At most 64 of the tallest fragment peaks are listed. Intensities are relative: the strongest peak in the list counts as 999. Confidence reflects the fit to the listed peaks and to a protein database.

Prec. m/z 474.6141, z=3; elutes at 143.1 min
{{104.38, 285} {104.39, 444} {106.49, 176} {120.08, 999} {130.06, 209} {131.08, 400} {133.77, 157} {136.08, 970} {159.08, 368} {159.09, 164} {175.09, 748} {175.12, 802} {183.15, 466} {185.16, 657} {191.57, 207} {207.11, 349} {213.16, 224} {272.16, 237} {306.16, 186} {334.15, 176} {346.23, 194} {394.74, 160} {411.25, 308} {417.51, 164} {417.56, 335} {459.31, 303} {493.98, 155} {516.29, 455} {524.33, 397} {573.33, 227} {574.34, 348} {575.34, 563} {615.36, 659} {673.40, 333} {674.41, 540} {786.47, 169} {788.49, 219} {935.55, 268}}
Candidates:
- VLPLASM(+15.99)AVLVHR, 90%
PTMs: oxidation on M7
Precursor error: -1.4 ppm
Intensity explained: 25%
Bond coverage: 4 of 12
From protein: Universal stress family protein (L490_0741, A0ABR4RGP6)
Neutral mass: 1420.820 Da
Stretches of unproven order: V1-L2, P3-V9, V11-H12
Marked peaks: 175.12 = y1+, 185.16 = a2+, 213.16 = b2+, 272.16 = int. LAS, 411.25 = y3+, 524.33 = y4+, 615.36 = b12-H2O++, 935.55 = y9-CH4SO+

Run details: Sampled organism(s): Bordetella bronchiseptica. The study examines how Bordetella species cope with copper excess. Bacteria grown in Stainer-Scholte medium with or without 2 mM CuSO4 were analysed by shotgun proteomics of soluble and insoluble fractions to find copper-induced proteins. The sample: material: cells; medium: Stainer-Scholte medium. Proteolysis: trypsin. Analysis was carried out on Q Exactive.